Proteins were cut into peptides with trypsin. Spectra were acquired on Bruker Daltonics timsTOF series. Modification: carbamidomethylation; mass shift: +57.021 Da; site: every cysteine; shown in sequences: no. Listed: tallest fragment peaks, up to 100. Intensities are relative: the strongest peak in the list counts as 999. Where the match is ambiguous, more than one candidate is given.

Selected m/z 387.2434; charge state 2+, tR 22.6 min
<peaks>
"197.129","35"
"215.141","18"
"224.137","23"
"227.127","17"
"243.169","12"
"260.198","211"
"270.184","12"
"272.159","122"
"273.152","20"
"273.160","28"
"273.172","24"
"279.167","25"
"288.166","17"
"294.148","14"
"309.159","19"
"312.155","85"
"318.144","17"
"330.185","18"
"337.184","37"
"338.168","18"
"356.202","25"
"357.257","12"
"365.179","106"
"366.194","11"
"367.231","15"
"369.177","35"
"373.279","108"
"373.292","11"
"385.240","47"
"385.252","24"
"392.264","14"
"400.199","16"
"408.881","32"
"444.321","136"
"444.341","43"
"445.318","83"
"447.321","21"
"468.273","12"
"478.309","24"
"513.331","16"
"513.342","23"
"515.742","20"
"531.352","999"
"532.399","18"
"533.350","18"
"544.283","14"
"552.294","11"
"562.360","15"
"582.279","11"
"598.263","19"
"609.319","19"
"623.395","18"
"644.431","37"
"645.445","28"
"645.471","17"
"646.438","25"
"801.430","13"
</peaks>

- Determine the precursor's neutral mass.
  Multiplying (m/z − 1.00728) by 2 gives a neutral mass of 772.472 Da.

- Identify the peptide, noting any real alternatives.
  EISAILK
P(correct): 99%

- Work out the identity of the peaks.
  215.14,a2
243.17,y2-NH3
260.20,y2
272.16,internal ISA
312.16,b3-H2O
373.28,y3
444.32,y4
513.34,y5-H2O
531.35,y5
644.43,y6

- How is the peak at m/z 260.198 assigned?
  m/z 260.198, ion y2, the last 2 residues (LK), charge 1+.

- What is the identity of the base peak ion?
  At m/z 531.352 the ion is y5, which denotes the last 5 residues (SAILK), charge 1+.